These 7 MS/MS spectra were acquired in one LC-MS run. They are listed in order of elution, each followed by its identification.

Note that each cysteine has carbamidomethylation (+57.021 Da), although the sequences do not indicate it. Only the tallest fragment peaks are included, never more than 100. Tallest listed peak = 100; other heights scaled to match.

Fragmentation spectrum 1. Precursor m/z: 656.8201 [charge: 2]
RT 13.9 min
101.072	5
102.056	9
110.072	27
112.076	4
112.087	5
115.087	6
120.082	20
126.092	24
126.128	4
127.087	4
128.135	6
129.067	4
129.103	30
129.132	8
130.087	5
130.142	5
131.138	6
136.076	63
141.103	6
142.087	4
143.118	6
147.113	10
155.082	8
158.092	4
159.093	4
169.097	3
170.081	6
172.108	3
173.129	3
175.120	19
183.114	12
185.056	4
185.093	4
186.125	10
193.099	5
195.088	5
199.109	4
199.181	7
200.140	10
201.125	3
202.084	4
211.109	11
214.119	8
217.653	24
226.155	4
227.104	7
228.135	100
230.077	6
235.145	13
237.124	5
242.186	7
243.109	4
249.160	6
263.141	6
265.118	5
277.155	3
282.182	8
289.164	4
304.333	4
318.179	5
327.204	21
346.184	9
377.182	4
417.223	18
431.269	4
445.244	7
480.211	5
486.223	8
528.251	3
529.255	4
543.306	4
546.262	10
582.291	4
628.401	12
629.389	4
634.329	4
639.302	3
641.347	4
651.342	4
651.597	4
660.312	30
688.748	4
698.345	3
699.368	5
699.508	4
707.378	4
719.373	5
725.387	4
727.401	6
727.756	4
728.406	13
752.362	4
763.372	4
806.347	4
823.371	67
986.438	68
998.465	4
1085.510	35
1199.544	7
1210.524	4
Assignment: INVYYNEAGGGR
Posterior probability: 0.99
Mods: none
Intensity explained: 54%
Measured neutral mass: 1311.626 Da
Fragment ions: 228.135 = b2, 986.438 = y9, 823.371 = y8, 136.076 = immonium Y, 1085.510 = y10, 660.312 = y7, 327.204 = b3, 175.120 = y1, 417.223 = y5, 235.145 = int(VY-CO), 211.109 = b2-NH3, 186.125 = int(NV-CO), 200.140 = a2, 546.262 = y6, 346.184 = y4, 102.056 = immonium E, 214.119 = int(NV), 1199.544 = y11, 263.141 = int(VY), 101.072 = int(AG-CO), 112.087 = immonium R-NH3, 243.109 = int(AGGG), 377.182 = int(NVY), 158.092 = y1-NH3, 289.164 = y3, 806.347 = y8-NH3, 129.067 = int(AG), 528.251 = y6-H2O

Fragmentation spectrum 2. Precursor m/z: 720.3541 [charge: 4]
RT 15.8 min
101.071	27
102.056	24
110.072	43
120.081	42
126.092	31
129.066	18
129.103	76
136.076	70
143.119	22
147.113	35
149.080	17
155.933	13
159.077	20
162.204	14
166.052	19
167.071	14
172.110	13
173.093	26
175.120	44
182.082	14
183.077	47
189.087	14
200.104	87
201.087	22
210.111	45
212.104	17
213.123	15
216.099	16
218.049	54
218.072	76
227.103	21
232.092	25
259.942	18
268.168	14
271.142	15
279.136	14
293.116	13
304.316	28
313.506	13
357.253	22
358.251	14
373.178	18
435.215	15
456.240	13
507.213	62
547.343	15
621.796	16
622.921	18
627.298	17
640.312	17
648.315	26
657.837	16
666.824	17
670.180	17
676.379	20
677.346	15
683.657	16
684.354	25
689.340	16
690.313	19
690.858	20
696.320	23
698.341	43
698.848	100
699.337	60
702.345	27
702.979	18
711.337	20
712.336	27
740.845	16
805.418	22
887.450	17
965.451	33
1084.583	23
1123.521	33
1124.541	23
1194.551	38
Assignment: AQAETGEIKGHYLNATAGTCEEMIKR
Posterior probability: 0.90
Mods: only the fixed ones
Intensity explained: 30%
Measured neutral mass: 2877.387 Da
Fragment ions: 200.104 = b2, 136.076 = immonium Y, 183.077 = b2-NH3, 175.120 = y1, 110.072 = immonium H, 1194.551 = y10, 965.451 = y7, 1123.521 = y9, 101.071 = immonium Q, 648.315 = y11++, 102.056 = immonium E, 1124.541 = y9 isotope, 805.418 = y6, 690.858 = b13-H2O++, 676.379 = y5, 740.845 = y13++, 271.142 = b3, 547.343 = y4, 456.240 = b9-NH3++, 172.110 = a2

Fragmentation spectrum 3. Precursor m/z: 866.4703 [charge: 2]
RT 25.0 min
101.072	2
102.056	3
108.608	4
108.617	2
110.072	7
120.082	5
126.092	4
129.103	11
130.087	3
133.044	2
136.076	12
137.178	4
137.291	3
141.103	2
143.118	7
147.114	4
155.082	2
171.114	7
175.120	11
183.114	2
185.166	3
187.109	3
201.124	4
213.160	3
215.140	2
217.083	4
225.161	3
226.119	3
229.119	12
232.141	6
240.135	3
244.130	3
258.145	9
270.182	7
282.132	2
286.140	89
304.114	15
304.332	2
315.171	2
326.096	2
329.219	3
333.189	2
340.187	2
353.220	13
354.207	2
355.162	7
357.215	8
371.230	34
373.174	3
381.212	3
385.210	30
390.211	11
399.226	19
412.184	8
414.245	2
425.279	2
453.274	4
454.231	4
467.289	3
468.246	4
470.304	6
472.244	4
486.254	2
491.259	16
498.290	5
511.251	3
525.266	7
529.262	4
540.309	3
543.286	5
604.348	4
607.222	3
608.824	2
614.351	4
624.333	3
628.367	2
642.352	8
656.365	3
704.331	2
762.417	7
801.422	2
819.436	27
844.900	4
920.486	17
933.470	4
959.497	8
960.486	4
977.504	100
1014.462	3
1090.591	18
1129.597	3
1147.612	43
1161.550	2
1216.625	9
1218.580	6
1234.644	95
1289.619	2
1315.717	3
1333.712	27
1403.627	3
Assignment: IDGLVSGIGTGGTITGTGR
Posterior probability: 0.99
Mods: none
Intensity explained: 75%
Measured neutral mass: 1730.926 Da
Fragment ions: 977.504 = y11, 1234.644 = y14, 286.140 = b3, 1147.612 = y13, 371.230 = a4, 385.210 = int(DGLV), 819.436 = y9, 1333.712 = y15, 399.226 = b4, 1090.591 = y12, 920.486 = y10, 491.259 = y5, 229.119 = b2, 175.120 = y1, 390.211 = y4, 258.145 = a3, 1216.625 = y14-H2O, 959.497 = y11-H2O, 357.215 = int(GLVS), 642.352 = b7, 270.182 = int(GLV), 762.417 = y8, 143.118 = int(GL-CO), 171.114 = int(GL), 232.141 = y2, 470.304 = a5, 498.290 = b5, 960.486 = y11-NH3, 614.351 = a7, 604.348 = y6, 201.124 = a2, 213.160 = int(LV), 185.166 = int(LV-CO), 624.333 = b7-H2O, 187.109 = int(VS), 381.212 = b4-H2O, 226.119 = int(VSG-H2O), 1129.597 = y13-H2O, 244.130 = int(VSG), 608.824 = y14-H2O++, 333.189 = y3, 801.422 = y9-H2O, 215.140 = int(TI), 315.171 = int(SGIG)

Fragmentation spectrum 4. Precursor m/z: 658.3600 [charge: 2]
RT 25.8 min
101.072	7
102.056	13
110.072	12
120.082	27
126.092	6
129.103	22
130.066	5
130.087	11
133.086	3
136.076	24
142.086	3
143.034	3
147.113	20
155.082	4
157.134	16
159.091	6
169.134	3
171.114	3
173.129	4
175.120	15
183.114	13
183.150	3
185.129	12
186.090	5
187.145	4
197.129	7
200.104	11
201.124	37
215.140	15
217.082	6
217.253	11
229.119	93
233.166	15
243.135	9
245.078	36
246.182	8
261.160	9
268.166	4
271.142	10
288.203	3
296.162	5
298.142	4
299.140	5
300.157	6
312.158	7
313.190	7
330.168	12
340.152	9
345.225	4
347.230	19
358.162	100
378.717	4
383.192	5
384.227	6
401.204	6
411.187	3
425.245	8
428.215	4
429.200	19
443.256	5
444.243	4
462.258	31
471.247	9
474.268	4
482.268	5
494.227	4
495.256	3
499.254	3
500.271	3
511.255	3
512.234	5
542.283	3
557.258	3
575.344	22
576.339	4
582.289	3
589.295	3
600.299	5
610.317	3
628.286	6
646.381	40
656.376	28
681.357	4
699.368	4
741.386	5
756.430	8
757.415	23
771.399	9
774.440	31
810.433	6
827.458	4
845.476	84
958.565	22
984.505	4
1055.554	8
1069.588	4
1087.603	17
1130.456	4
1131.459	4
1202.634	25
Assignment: IDELAQAIDTVK
Posterior probability: 0.99
Mods: none
Intensity explained: 71%
Measured neutral mass: 1314.705 Da
Fragment ions: 358.162 = b3, 229.119 = b2, 845.476 = y8, 646.381 = y6, 201.124 = a2, 245.078 = int(DE), 462.258 = y4, 774.440 = y7, 1202.634 = y11, 757.415 = y7-NH3, 575.344 = y5, 958.565 = y9, 129.103 = y1-H2O, 147.113 = y1, 429.200 = int(DELA), 347.230 = y3, 1087.603 = y10, 157.134 = int(LA-CO), 215.140 = int(EL-CO), 102.056 = immonium E, 330.168 = a3, 185.129 = int(LA), 200.104 = int(AQ), 130.087 = y1-NH3, 271.142 = int(AQA), 340.152 = b3-H2O, 243.135 = int(EL), 471.247 = b4, 756.430 = y7-H2O, 246.182 = y2, 313.190 = int(LAQ), 101.072 = immonium Q, 384.227 = int(LAQA), 401.204 = int(AIDT), 300.157 = int(AID), 217.082 = int(DT), 741.386 = b7, 443.256 = a4, 428.215 = int(QAID), 1069.588 = y10-H2O, 827.458 = y8-H2O, 444.243 = y4-H2O, 576.339 = y5 isotope, 378.717 = y7-H2O++, 542.283 = b5

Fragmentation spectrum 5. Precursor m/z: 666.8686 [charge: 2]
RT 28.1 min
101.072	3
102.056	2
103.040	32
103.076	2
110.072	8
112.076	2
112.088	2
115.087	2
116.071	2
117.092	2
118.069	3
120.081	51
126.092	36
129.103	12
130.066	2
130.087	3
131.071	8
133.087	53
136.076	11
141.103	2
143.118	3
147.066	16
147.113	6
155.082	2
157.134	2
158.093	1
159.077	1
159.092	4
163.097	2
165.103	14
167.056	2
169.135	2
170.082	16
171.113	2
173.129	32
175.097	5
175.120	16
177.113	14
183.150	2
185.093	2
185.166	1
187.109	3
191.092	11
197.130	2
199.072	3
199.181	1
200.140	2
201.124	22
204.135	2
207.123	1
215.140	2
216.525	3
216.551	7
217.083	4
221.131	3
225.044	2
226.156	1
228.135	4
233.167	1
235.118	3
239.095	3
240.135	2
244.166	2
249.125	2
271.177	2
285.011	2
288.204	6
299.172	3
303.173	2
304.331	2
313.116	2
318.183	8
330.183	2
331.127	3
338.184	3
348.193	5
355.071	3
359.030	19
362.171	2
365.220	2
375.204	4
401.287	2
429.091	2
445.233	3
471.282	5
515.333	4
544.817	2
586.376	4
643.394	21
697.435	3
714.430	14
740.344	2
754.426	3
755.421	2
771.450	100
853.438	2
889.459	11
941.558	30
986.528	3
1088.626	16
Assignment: SLFK[Malonyl]GAGANILR
Posterior probability: 0.99
Mods: malonylation on K4
Intensity explained: 38%
Measured neutral mass: 1331.723 Da
Fragment ions: 771.450 = y8, 120.081 = immonium F, 173.129 = a2, 201.124 = b2, 643.394 = y6, 175.120 = y1, 714.430 = y7, 288.204 = y2, 348.193 = b3, 586.376 = y5, 515.333 = y4, 754.426 = y8-NH3, 299.172 = int(ANI), 112.088 = immonium R-NH3, 755.421 = y8-NH3 isotope, 401.287 = y3, 330.183 = b3-H2O, 271.177 = y2-NH3, 158.093 = y1-NH3

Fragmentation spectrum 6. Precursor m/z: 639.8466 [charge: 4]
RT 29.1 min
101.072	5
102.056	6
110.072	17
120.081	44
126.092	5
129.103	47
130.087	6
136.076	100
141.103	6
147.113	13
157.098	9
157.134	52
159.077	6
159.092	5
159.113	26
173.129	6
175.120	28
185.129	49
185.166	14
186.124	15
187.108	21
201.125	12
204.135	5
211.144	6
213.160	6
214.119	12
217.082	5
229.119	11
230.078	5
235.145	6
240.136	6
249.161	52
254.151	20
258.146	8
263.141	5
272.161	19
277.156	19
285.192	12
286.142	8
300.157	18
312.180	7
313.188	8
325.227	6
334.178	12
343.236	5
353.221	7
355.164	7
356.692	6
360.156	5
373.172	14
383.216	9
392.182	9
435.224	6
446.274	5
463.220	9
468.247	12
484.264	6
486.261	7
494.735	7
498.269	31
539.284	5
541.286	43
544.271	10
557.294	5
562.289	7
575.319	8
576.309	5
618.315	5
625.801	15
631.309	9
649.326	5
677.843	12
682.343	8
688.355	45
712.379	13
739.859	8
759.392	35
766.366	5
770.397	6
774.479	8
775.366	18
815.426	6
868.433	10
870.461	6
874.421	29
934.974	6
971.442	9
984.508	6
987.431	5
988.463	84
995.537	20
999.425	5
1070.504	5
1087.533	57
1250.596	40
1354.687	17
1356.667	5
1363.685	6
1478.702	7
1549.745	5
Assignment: YLGVGVVETVGKPFDPSVHEAISR
Posterior probability: 0.99
Mods: none
Intensity explained: 34%
Measured neutral mass: 2555.357 Da
Fragment ions: 136.076 = immonium Y, 249.161 = a2, 120.081 = immonium F, 498.269 = y9++, 175.120 = y1, 254.151 = int(AIS-H2O), 995.537 = y9, 277.156 = b2, 272.161 = int(AIS), 110.072 = immonium H, 1354.687 = y12, 712.379 = y6, 677.843 = y12++, 214.119 = int(GVG), 334.178 = b3, 285.192 = int(VGK), 258.146 = int(TVG), 575.319 = y5, 313.188 = int(GVGV), 102.056 = immonium E, 356.692 = y6++, 240.136 = int(TVG-H2O), 984.508 = y18++, 770.397 = y14++, 870.461 = y16++, 934.974 = y17++, 446.274 = y4, 360.156 = int(PFD)

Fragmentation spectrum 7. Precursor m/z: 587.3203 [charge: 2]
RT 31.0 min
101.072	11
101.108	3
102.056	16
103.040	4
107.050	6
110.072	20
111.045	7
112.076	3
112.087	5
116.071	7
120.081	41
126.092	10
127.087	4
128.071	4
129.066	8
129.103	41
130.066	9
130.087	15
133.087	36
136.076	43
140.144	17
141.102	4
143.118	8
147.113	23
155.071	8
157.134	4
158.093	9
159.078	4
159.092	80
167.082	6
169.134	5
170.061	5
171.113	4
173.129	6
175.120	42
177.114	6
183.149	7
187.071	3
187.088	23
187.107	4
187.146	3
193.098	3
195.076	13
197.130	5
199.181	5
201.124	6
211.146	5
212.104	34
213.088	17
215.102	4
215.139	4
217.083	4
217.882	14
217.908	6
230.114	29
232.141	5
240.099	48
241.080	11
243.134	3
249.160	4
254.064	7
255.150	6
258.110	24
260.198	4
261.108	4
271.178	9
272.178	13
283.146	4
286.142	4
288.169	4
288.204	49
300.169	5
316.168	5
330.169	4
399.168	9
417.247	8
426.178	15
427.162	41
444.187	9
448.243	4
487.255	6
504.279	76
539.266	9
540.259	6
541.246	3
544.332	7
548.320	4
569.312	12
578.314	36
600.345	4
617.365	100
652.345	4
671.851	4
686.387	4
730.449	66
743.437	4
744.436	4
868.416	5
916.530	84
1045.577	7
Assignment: QEWLLSELR
Posterior probability: 0.99
Mods: none
Intensity explained: 58%
Measured neutral mass: 1172.626 Da
Fragment ions: 617.365 = y5, 916.530 = y7, 159.092 = immonium W, 504.279 = y4, 730.449 = y6, 288.204 = y2, 240.099 = b2-H2O, 175.120 = y1, 427.162 = b3-NH3, 578.314 = parent-H2O++, 230.114 = a2, 258.110 = b2, 102.056 = immonium E, 426.178 = b3-H2O, 272.178 = int(WL-CO), 241.080 = b2-NH3, 101.072 = a1, 271.178 = y2-NH3, 444.187 = b3, 539.266 = b4-H2O, 158.093 = y1-NH3, 417.247 = y3, 1045.577 = y8, 487.255 = y4-NH3, 173.129 = int(LS-CO), 201.124 = int(LS), 112.087 = immonium R-NH3, 868.416 = b7-H2O, 300.169 = int(WL), 217.083 = int(SE), 215.139 = int(EL-CO), 330.169 = int(LSE), 652.345 = b5-H2O, 243.134 = int(EL)

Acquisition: Sample species: Zea mays. The sample: strain: Qingnong-11; material: young leaves; time: four-leaf stage; setting: greenhouse, 25 °C; extract: anti-malonyllysine antibody enrichment of tryptic peptides. Peptides were produced with trypsin as the protease. The fragmentation method was HCD, and the measurements were made on Q Exactive Plus.